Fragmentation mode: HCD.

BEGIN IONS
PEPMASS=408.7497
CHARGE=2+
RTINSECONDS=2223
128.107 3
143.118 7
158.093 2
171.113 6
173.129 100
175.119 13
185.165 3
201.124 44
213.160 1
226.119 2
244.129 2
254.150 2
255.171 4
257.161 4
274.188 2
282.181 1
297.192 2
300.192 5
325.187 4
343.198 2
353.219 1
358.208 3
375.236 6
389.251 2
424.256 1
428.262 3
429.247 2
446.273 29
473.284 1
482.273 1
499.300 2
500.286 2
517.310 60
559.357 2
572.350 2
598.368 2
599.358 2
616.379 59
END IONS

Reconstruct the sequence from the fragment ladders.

Neutral mass 815.485 Da (precursor m/z 408.7497, 2+).

Starting from water plus a proton (19.018), the y series reads from the C-terminus:
y1 175.119: +156.101 = R
y2 274.188: +99.069 = V
y3 375.236: +101.048 = T
y4 446.273: +71.037 = A
y5 517.310: +71.037 = A
y6 616.379: +99.069 = V
Beyond the last y ion, up to the whole peptide (MH+): 200.11 = a gap, perhaps L/I + S, or T + V

Take a proton (1.007) as the start and read the b series from the N-terminus:
b2 201.124: +200.117 = a gap, perhaps L/I + S, or T + V
b3 300.192: +99.068 = V

These singly charged ions give only part of the sequence: <gap 200.117>VAATVR.

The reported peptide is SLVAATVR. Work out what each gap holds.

SL accounts for the 200.117 gap (calc. 200.116).
The whole peptide comes to 815.487 Da, against 815.485 measured.

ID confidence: 0.99
Annotated peaks:
mz,ion
173.13,a2
517.31,y5
616.38,y6
201.12,b2
446.27,y4
175.12,y1
143.12,int. VA-CO
375.24,y3
171.11,int. VA
300.19,b3
257.16,y2-NH3
358.21,y3-NH3
185.17,int. LV-CO
428.26,y4-H2O
499.30,y5-H2O
274.19,y2
158.09,y1-NH3
429.25,y4-NH3
500.29,y5-NH3
343.20,int. VAAT
599.36,y6-NH3
244.13,int. AAT
598.37,y6-H2O
226.12,int. AAT-H2O
424.26,b5-H2O
282.18,b3-H2O
213.16,int. LV
353.22,b4-H2O